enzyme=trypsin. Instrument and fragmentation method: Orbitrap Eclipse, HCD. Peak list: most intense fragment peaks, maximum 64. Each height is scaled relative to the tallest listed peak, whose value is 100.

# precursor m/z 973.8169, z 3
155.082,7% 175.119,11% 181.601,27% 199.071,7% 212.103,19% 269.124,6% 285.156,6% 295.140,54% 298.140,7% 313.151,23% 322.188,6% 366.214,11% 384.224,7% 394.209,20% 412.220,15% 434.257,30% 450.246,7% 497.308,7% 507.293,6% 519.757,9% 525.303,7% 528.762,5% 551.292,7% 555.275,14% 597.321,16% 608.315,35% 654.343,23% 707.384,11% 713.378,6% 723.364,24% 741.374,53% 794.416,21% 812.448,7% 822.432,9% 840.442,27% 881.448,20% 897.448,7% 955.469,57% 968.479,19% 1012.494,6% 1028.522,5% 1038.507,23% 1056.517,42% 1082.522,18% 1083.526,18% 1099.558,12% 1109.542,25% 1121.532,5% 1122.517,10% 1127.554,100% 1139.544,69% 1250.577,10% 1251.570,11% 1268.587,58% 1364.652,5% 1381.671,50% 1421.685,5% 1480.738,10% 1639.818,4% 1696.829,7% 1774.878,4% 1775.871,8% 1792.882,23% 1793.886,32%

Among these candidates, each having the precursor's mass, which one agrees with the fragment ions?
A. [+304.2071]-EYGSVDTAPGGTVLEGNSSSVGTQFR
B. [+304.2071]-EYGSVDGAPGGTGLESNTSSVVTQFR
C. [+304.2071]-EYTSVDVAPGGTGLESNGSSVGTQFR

The answer is [+304.2071]-EYGSVDTAPGGTVLEGNSSSVGTQFR, option A. Matched fragment ions of the b and y series: 23 for A, 12 for B and 13 for C.

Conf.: 99%
Matched peaks:
1127.554	b8
1139.544	y11
1268.587	y12
955.469	b6
741.374	b4
1381.671	y13
1056.517	b7
608.315	y5
1793.886	y18 iso1
434.257	b1
840.442	b5
1109.542	b8-H2O
723.364	b4-H2O
313.151	internal PGGT
1792.882	y18
654.343	b3
1038.507	b7-H2O
794.416	y7
881.448	y8
968.479	y9
212.103	internal PGG
1083.526	y10 iso1
1082.522	y10
597.321	b2
412.220	internal PGGTV
1099.558	a8
707.384	y6
1251.570	y12-NH3
175.119	y1
1250.577	y12-H2O
1122.517	y11-NH3
1480.738	y14
822.432	b5-H2O
1775.871	y18-NH3
525.303	internal PGGTVL
155.082	internal PG
551.292	y4
812.448	a5
450.246	y3
322.188	y2
713.378	a4
1121.532	y11-H2O
1364.652	y13-NH3
1028.522	a7
1421.685	b12-H2O
1774.878	y18-H2O